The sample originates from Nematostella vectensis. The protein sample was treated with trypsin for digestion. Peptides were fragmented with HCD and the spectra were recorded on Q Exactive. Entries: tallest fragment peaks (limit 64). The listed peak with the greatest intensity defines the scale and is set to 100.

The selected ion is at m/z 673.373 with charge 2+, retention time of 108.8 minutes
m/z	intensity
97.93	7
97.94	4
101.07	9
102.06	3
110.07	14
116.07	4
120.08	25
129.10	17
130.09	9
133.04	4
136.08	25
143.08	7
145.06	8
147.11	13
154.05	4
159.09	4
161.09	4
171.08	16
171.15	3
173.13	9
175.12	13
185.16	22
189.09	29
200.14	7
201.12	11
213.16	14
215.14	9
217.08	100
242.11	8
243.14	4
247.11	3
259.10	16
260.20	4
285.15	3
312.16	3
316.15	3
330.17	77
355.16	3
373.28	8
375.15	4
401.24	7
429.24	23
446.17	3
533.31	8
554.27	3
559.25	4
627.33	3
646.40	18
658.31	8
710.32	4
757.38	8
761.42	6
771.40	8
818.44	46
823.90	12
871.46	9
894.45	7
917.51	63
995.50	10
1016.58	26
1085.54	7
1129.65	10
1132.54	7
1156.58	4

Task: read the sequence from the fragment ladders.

Precursor record: m/z 673.373 | charge 2+ | neutral mass 1344.731 Da.

The y series goes from the C-terminus, and its starting value is water plus a proton (19.018):
y1 147.11: +128.09 = K
y2 260.20: +113.09 = L/I
y3 373.28: +113.08 = L/I
y4 533.31: +160.03 = C(+57.02)
y5 646.40: +113.09 = L/I
y6 761.42: +115.02 = D
y7 818.44: +57.02 = G
y8 917.51: +99.07 = V
y9 1016.58: +99.07 = V
y10 1129.65: +113.07 = L/I
Intact peptide (MH+) less the final y ion: 216.09 = a gap that could be D + T, or E + S

b series, read from the N-terminus, beginning at a proton (1.007):
b2 217.08: +216.07 = a gap that could be D + T, or E + S
b3 330.17: +113.09 = L/I
b4 429.24: +99.07 = V

The steps fix [216.07]LVVGDLC(+57.02)LLK, where a mass stands for residues that they leave open. L stands for leucine or isoleucine, which have the same mass.

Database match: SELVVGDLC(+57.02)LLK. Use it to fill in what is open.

- SE: calculated 216.075, observed 216.07
Total: 1344.732 Da calculated, 1344.731 Da from the precursor.

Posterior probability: 0.99
Peak identities:
imm(E)	102.06
y1-18	129.10
y1-17	130.09
imm(C(cam))	133.04
y1	147.11
int LV-28	185.16
a2	189.09
int LV	213.16
int EL-28	215.14
b2	217.08
int EL	243.14
y2	260.20
b3-18	312.16
b3	330.17
y3	373.28
a4	401.24
b4	429.24
int GDLC(+57.02)	446.17
y4	533.31
y5	646.40
y6	761.42
y7	818.44
y8	917.51
y9	1016.58
y10	1129.65